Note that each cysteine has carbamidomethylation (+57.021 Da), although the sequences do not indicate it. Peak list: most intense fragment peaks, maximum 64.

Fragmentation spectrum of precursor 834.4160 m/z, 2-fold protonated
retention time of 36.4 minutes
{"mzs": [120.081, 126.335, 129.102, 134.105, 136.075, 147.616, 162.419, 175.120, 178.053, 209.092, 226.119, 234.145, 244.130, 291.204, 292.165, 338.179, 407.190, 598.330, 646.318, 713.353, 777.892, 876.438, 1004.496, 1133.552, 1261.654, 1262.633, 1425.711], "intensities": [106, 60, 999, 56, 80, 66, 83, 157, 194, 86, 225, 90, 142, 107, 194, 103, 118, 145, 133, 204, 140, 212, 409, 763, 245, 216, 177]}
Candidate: DKYKEQFMFLYR - 99%
Mods: none
Calculated monoisotopic mass: 1666.8177 Da
Share of listed intensity explained: 55%
Bonds covered: 8 of 11
Neutral mass: 1666.817 Da
What each peak is: Imm-F (120.08) | Imm-Y (136.08) | y1 (175.12) | b2-H2O (226.12) | b2 (244.13) | int(KY) (292.17) | y2 (338.18) | b3 (407.19) | y4 (598.33) | b5-H2O (646.32) | y6 (876.44) | y7 (1004.50) | y8 (1133.55) | y9 (1261.65)

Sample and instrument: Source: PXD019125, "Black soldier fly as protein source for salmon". Taxonomy: Salmo salar. Skin mucus soluble protein (20 µg in PBS, pH 8 with ammonium bicarbonate) digested with trypsin overnight; nanoLC (Ultimate 3000) coupled to Q Exactive LC-MS/MS; MaxQuant label-free (MaxLFQ) quantification against salmon proteome. Sample details: material: skin mucus; time: 7 weeks of feeding. The proteins were cleaved with trypsin. Spectra were recorded on Q Exactive using HCD fragmentation.